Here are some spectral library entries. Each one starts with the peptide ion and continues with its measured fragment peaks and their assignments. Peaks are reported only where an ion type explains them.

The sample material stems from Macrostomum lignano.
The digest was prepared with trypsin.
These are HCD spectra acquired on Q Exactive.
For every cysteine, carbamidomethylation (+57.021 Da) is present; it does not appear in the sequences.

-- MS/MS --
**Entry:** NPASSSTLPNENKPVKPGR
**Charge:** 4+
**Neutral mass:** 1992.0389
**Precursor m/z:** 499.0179
Peak              Product m/z       RelativeIntensity Ion
=======================================================================
1                 653.410           100               y(6)
2                 618.347           90                y(11) 2+
3                 329.193           89                y(3)
4                 175.119           78                y(1)
5                 212.103           59                b(2)
6                 412.567           49                y(11) 3+
7                 569.822           21                y(10) 2+
8                 609.833           19                y(11)-NH3 2+
9                 341.147           18                internal PNE
10                439.192           17                b(5)-H2O
11                627.274           14                b(7)-H2O
12                283.141           14                b(3)
13                195.076           12                b(2)-NH3
14                457.290           12                y(4)
15                370.173           12                b(4)
16                353.145           11                b(4)-NH3
Chance of being right: 0.99

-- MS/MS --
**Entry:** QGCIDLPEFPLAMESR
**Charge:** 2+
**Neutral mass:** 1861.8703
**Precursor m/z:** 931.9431
Peak              Product m/z       RelativeIntensity Ion
=======================================================================
1                 1176.573          100               y(10)
2                 329.092           51                b(3)-NH3
3                 346.118           25                b(3)
4                 803.409           22                y(7)
5                 556.219           21                b(5)-H2O
6                 120.081           18                imm F
7                 133.043           17                imm C(cam)
8                 1404.683          16                y(12)
9                 950.477           15                y(8)
10                1289.658          14                y(11)
11                262.151           14                y(2)
12                557.201           14                b(5)-NH3
13                389.150           11                internal CID
14                442.176           10                b(4)-NH3
15                374.171           9                 y(3)-NH3
16                175.119           9                 y(1)
17                218.060           9                 internal GC
18                186.087           8                 b(2)
19                1079.520          7                 y(9)
20                522.236           7                 y(4)
21                574.230           7                 b(5)
22                227.103           6                 internal PE
23                101.072           6                 a(1)
24                201.124           6                 internal ID-CO
25                328.107           5                 b(3)-H2O
26                593.272           5                 y(5)
27                446.170           5                 internal GCID
28                1517.766          5                 y(13)
29                441.191           5                 b(4)-H2O
30                168.077           5                 b(2)-H2O
31                229.118           5                 internal ID
32                391.195           4                 y(3)
33                669.304           4                 b(6)-H2O
34                922.935           4                 parent-H2O 2+
Chance of being right: 0.99

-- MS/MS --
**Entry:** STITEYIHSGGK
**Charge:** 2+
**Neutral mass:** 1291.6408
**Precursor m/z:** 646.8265
Peak              Product m/z       RelativeIntensity Ion
=======================================================================
1                 991.483           100               y(9)
2                 189.087           77                b(2)
3                 485.246           75                y(5)
4                 129.102           61                y(1)-H2O
5                 761.393           56                y(7)
6                 284.160           53                b(3)-H2O
7                 348.187           50                y(4)
8                 161.092           47                a(2)
9                 187.144           47                internal TI-CO
10                215.139           45                internal TI
11                890.435           43                y(8)
12                110.072           40                imm H
13                197.128           34                internal TI-H2O
14                598.330           31                y(6)
15                171.076           30                b(2)-H2O
16                136.076           29                imm Y
17                243.145           28                y(3)-H2O
18                467.236           21                y(5)-H2O
19                231.098           20                internal TE
20                496.244           20                y(9) 2+
21                1104.570          19                y(10)
22                147.113           17                y(1)
23                261.155           16                y(3)
24                225.098           15                internal HS
25                973.472           14                y(9)-H2O
26                394.160           13                internal TEY
27                102.055           12                imm E
28                385.208           12                b(4)-H2O
29                130.087           11                y(1)-NH3
30                204.134           11                y(2)
31                403.218           11                b(4)
32                203.102           11                internal TE-CO
33                872.422           9                 y(8)-H2O
Chance of being right: 0.99

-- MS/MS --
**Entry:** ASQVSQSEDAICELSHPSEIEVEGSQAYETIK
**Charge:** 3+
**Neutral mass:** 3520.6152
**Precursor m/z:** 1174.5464
Peak              Product m/z       RelativeIntensity Ion
=======================================================================
1                 101.071           100               imm Q
2                 287.135           55                b(3)
3                 269.124           36                b(3)-H2O
4                 1779.862          24                y(16)
5                 386.203           21                b(4)
6                 216.098           19                internal SQ
7                 1353.641          15                y(12)
8                 1568.716          14                y(28) 2+
9                 996.499           12                y(9)
10                1461.167          11                y(26) 2+
11                361.244           11                y(3)
12                358.208           11                a(4)
13                200.139           10                internal QV-CO
14                1125.548          9                 y(10)
15                490.288           8                 y(4)
16                653.349           8                 y(5)
17                1203.564          8                 y(21) 2+
18                198.087           8                 internal SQ-H2O
19                473.235           8                 b(5)
20                1295.619          8                 y(23) 2+
21                147.113           7                 y(1)
22                315.166           7                 internal SQV
23                1418.155          7                 y(25) 2+ 13C
24                159.076           7                 b(2)
25                141.066           6                 b(2)-H2O
26                297.155           6                 internal SQV-H2O
27                1224.612          6                 y(11)
28                228.134           6                 internal QV
29                1516.686          6                 b(28) 2+
30                724.388           6                 y(6)
31                1260.103          5                 y(22) 2+
32                260.197           5                 y(2)
33                455.224           5                 b(5)-H2O
34                110.072           5                 imm H
35                1466.736          4                 y(13)
36                1353.132          4                 y(24) 2+
37                601.293           4                 b(6)
38                583.284           4                 b(6)-H2O
39                129.102           4                 y(1)-H2O
40                1417.651          3                 y(25) 2+
41                368.192           3                 b(4)-H2O
42                136.076           3                 imm Y
43                130.086           3                 y(1)-NH3
44                131.082           3                 a(2)
Chance of being right: 0.99

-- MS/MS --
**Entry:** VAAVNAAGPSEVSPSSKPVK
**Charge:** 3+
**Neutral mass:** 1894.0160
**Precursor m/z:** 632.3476
Peak              Product m/z       RelativeIntensity Ion
=======================================================================
1                 171.113           100               b(2)
2                 242.150           76                b(3)
3                 143.118           76                a(2)
4                 829.480           45                y(8)
5                 742.447           44                y(7)
6                 343.234           34                y(3)
7                 649.852           26                y(13) 2+
8                 285.156           23                internal AVN
9                 129.103           23                y(1)-H2O
10                1298.699          23                y(13)
11                186.088           21                internal NA
12                685.371           20                y(14) 2+
13                928.548           20                y(9)
14                1241.675          19                y(12)
15                621.342           18                y(12) 2+
16                197.129           17                internal PV
17                400.220           16                internal PSSK
18                147.113           15                y(1)
19                356.193           15                internal AAVN
20                257.125           15                internal NAA
21                214.119           13                internal VN
22                371.727           12                y(7) 2+
23                143.082           12                internal AA
24                158.093           11                internal NA-CO
25                777.910           11                y(16) 2+
26                185.092           10                internal PS
27                157.097           10                internal PS-CO
28                720.890           10                y(15) 2+
29                115.087           9                 internal AA-CO
30                102.056           9                 imm E
31                1057.592          9                 y(10)
32                1369.732          8                 y(14)
33                645.395           8                 y(6)
34                1144.626          7                 y(11)
35                216.135           7                 internal SK
36                130.087           7                 y(1)-NH3
37                155.082           6                 internal GP
38                313.151           6                 internal AGPS
39                217.082           6                 internal SE
40                169.134           6                 internal PV-CO
41                558.362           6                 y(5)
42                438.236           6                 b(5)-NH3
43                415.242           6                 y(8) 2+
Chance of being right: 0.99

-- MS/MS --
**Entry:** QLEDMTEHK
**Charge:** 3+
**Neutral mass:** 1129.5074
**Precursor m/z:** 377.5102
Peak              Product m/z       RelativeIntensity Ion
=======================================================================
1                 110.072           100               imm H
2                 129.103           80                y(1)-H2O
3                 104.053           72                imm M
4                 468.209           59                b(4)-H2O
5                 514.262           57                y(4)
6                 284.172           56                y(2)
7                 102.056           55                imm E
8                 147.113           43                y(1)
9                 130.087           31                y(1)-NH3
10                266.162           25                y(2)-H2O
11                224.140           24                b(2)-H2O
12                395.204           22                y(3)-H2O
13                368.157           22                internal TEH
14                225.124           21                b(2)-NH3
15                436.186           20                y(7)-H2O 2+
16                101.072           20                a(1)
17                496.253           19                y(4)-H2O
18                353.182           16                b(3)-H2O
19                413.215           15                y(3)
20                214.156           7                 a(2)
Chance of being right: 0.99